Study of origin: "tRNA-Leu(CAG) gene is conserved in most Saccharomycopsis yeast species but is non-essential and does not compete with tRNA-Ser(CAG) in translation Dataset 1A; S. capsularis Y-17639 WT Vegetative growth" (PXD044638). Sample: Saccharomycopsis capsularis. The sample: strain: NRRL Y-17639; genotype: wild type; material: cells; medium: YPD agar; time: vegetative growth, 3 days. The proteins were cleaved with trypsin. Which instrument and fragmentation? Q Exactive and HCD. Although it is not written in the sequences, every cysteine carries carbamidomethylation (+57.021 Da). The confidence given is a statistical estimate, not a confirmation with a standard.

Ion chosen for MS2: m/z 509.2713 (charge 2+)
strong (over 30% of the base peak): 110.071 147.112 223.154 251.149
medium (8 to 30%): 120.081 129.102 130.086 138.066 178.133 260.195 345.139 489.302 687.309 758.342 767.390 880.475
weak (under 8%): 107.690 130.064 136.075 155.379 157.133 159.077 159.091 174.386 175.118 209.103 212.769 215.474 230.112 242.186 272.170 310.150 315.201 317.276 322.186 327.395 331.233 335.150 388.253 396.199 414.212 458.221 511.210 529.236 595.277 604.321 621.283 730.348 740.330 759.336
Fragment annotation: no assignments
ID: unassigned